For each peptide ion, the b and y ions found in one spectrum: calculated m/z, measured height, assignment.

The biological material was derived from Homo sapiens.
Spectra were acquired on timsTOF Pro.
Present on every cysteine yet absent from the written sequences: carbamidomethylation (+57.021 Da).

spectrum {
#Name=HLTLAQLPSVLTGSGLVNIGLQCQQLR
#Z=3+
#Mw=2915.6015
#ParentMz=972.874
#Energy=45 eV
                    m/e  Relative intensity (%)              assignment
                558.303                     100                  y9(2+)
                777.462                      75                      b7
               1002.515                      67                      y8
                704.351                      66                      y5
                958.054                      60                 b19(2+)
                389.235                      55                  b7(2+)
                664.378                      53                      b6
                832.409                      51                      y6
                637.877                      49                 b12(2+)
                821.938                      41                 y15(2+)
               1187.152                      38                 b23(2+)
                251.150                      38                      b2
                587.353                      37                 b11(2+)
                664.859                      36                 y11(2+)
                481.277                      36                  b9(2+)
               1060.615                      35                     b10
                901.512                      34                 b18(2+)
                929.004                      32                 y17(2+)
                844.491                      32                 b17(2+)
                437.761                      30                  b8(2+)
                721.401                      30                 y12(2+)
               1274.747                      29                     b12
                416.262                      28                      y3
                536.319                      28                      b5
                945.493                      28                      y7
               1315.210                      28                 b25(2+)
               1498.816                      25                     y13
                738.414                      25                 b15(2+)
                615.325                      22                 y10(2+)
                666.388                      22                 b13(2+)
               1475.822                      21                     b15
               1173.699                      19                     b11
                794.956                      19                 b16(2+)
                465.282                      14                      b4
               1328.710                      14                     y11
                874.515                      12                      b8
               1418.800                      12                     b14
               1588.906                      12                     b16
               1642.869                       6                     y15
                288.203                       6                      y2
                544.320                       6                      y4
               1115.599                       5                      y9
               1229.642                       5                     y10
}

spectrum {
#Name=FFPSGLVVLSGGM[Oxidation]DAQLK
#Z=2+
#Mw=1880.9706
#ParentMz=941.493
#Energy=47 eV
                    m/e  Relative intensity (%)              assignment
               1035.514                     100                     y10
                922.430                      94                      y9
                649.334                      85                      b6
               1134.582                      69                     y11
                388.255                      65                      y3
                260.197                      57                      y2
                748.403                      56                      b7
                459.293                      46                      y4
                960.555                      46                      b9
                574.320                      43                      y5
                295.144                      42                      b2
               1494.730                      39                     b15
               1587.841                      35                     y16
                778.376                      30                      y7
                847.471                      30                      b8
                835.398                      29                      y8
                721.355                      27                      y6
               1233.651                      24                     y12
               1346.735                      24                     y13
                536.250                      20                      b5
               1403.756                      12                     y14
}

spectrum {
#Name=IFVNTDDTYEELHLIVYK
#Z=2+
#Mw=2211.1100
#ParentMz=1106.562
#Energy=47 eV
                    m/e  Relative intensity (%)              assignment
                261.160                     100                      b2
                360.228                      87                      b3
                409.245                      78                      y3
                690.346                      77                      b6
                635.413                      72                      y5
               1407.752                      70                     y11
                522.329                      68                      y4
                906.420                      65                      b8
                474.271                      61                      b4
                310.176                      58                      y2
                805.373                      48                      b7
                772.472                      38                      y6
                885.556                      36                      y7
               1306.704                      17                     y10
               1440.653                      16                     b12
}

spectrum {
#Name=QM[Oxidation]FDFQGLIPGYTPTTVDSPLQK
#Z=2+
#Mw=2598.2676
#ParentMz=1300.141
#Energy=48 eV
                    m/e  Relative intensity (%)              assignment
               1096.513                     100                      b9
                786.436                      85                      y7
                276.101                      84                      b2
                687.367                      82                      y6
                887.483                      81                      y8
               1503.769                      72                     y14
                572.340                      68                      y5
               1085.584                      66                     y10
                538.197                      65                      b4
                813.324                      58                      b6
               1186.631                      56                     y11
                485.308                      49                      y4
                983.429                      41                      b8
                685.265                      38                      b5
}

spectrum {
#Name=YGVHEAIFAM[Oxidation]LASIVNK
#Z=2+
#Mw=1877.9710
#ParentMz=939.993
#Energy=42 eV
                    m/e  Relative intensity (%)              assignment
                586.262                     100                      b5
                988.489                      97                      b9
                631.377                      83                      y6
               1109.602                      77                     y10
                770.383                      72                      b7
                962.534                      62                      y9
                560.340                      55                      y5
                360.224                      47                      y3
                891.497                      42                      y8
                457.219                      41                      b4
                917.452                      34                      b8
               1135.524                      33                     b10
                657.299                      20                      b6
               1222.686                      17                     y11
}

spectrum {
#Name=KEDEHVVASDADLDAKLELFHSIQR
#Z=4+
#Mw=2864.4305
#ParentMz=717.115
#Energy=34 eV
                    m/e  Relative intensity (%)              assignment
                639.273                     100                      b5
                979.503                      96                 y17(2+)
                503.294                      68                      y4
                671.385                      67                 y11(2+)
                369.674                      64                  b6(2+)
                787.421                      59                      y6
                555.757                      56                 b10(2+)
               1015.021                      50                 y18(2+)
                635.867                      48                 y10(2+)
                498.243                      45                  b9(2+)
                762.844                      44                 b14(2+)
                878.473                      42                 y15(2+)
                738.342                      40                      b6
                785.441                      40                 y13(2+)
                935.987                      39                 y16(2+)
               1110.506                      39                     b10
                728.899                      39                 y12(2+)
                419.209                      36                  b7(2+)
                515.277                      36                  y8(2+)
                320.680                      35                  y5(2+)
                640.353                      34                      y5
                454.727                      29                  b8(2+)
                918.952                      29                 b17(2+)
                502.214                      29                      b4
                983.474                      29                 b18(2+)
                320.140                      28                  b5(2+)
                591.275                      27                 b11(2+)
                648.789                      27                 b12(2+)
                571.819                      26                  y9(2+)
               1064.555                      24                 y19(2+)
                842.954                      23                 y14(2+)
                258.145                      23                      b2
                908.447                      22                      b8
               1029.548                      22                      y8
                373.172                      20                      b3
                705.331                      20                 b13(2+)
                798.363                      20                 b15(2+)
               1142.632                      18                      y9
                394.214                      18                  y6(2+)
                862.410                      16                 b16(2+)
                995.479                      16                      b9
                837.410                      16                      b7
                900.505                      15                      y7
               1181.543                      10                     b11
               1296.570                       9                     b12
               1270.727                       5                     y10
}

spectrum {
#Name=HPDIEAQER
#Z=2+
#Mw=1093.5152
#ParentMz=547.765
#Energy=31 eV
                    m/e  Relative intensity (%)              assignment
                235.119                     100                      b2
                860.411                      97                      y7
                632.300                      78                      y5
                791.368                      54                      b7
                745.384                      53                      y6
                463.230                      50                      b4
                503.257                      42                      y4
                957.464                      34                      y8
}

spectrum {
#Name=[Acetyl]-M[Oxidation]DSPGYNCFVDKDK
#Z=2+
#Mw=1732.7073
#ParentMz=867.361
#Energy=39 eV
                    m/e  Relative intensity (%)              assignment
                392.112                     100                      b3
                505.262                      75                      y4
                305.080                      58                      b2
                709.250                      46                      b6
               1025.472                      45                      y8
                911.429                      44                      y7
                390.235                      32                      y3
                751.398                      29                      y6
                604.330                      18                      y5
                983.323                      18                      b8
               1342.610                      17                     y11
               1188.535                      15                      y9
                546.186                       8                      b5
               1429.642                       7                     y12
}

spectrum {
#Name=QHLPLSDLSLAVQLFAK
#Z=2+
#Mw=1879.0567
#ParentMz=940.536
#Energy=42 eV
                    m/e  Relative intensity (%)              assignment
                379.209                     100                      b3
                365.218                      46                      y3
                266.125                      34                      b2
                606.361                      29                      y5
                776.466                      26                      y7
                904.489                      25                      b8
                478.302                      24                      y4
               1089.667                      24                     y10
                976.583                      21                      y9
                791.405                      15                      b7
                705.429                      12                      y6
                991.521                      11                      b9
               1104.605                      11                     b10
               1404.810                      10                     y13
                676.378                      10                      b6
                589.346                       9                      b5
               1204.694                       4                     y11
}

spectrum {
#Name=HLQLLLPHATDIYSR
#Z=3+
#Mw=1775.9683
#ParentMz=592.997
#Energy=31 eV
                    m/e  Relative intensity (%)              assignment
                476.790                     100                  b8(2+)
                718.461                      91                      b6
                825.410                      70                      y7
                481.738                      69                  y8(2+)
                605.377                      65                      b5
                379.209                      62                      b3
                492.293                      58                      b4
                425.214                      56                      y3
                962.469                      53                      y8
                754.373                      50                      y6
                763.920                      49                 y13(2+)
                251.150                      47                      b2
                653.325                      43                      y5
                643.349                      41                 y11(2+)
                586.807                      38                 y10(2+)
                620.346                      37                 b11(2+)
                530.265                      36                  y9(2+)
                538.298                      34                      y4
               1023.610                      28                      b9
               1059.522                      23                      y9
                820.462                      23                 y14(2+)
               1398.774                      21                     y12
                512.309                      18                  b9(2+)
                815.514                      18                      b7
               1172.606                      14                     y10
}